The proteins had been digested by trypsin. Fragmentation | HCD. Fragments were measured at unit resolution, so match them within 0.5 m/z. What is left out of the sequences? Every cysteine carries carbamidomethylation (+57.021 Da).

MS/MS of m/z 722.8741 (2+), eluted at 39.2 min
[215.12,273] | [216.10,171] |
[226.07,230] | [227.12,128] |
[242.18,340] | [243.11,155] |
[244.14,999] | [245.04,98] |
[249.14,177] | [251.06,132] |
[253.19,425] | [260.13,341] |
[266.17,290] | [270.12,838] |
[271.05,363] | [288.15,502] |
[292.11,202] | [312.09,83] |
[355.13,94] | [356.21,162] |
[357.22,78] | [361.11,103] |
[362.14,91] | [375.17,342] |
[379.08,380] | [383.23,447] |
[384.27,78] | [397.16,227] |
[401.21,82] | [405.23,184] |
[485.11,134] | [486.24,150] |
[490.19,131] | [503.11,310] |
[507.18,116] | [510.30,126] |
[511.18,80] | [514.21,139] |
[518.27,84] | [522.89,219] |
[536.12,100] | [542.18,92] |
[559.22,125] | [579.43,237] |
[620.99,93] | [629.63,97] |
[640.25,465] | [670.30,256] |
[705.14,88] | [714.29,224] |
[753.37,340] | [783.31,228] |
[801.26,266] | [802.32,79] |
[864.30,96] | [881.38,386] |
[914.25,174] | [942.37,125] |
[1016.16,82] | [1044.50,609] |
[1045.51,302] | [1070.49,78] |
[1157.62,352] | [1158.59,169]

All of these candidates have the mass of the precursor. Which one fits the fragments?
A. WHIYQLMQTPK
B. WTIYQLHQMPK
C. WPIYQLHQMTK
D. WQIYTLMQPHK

B
Compare the matched b and y ions: 2 for A, 16 for B, 5 for C and 3 for D.

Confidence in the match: firm
Assigned peaks: y2 (244.14) | b2-H2O (270.12) | y8 (1044.50) | b2 (288.15) | y5 (640.25) | b3-H2O (383.23) | y7 (881.38) | y9 (1157.62) | y3 (375.17) | a2 (260.13) | y6 (753.37) | y4 (503.11) | y8 iso1 (1045.51) | y9 2+ (579.43) | y2-H2O (226.07) | y8 2+ (522.89) | y9 iso1 (1158.59) | y4-NH3 (486.24) | b7 (942.37) | b3 (401.21) | b8 (1070.49) | b3-H2O iso1 (384.27)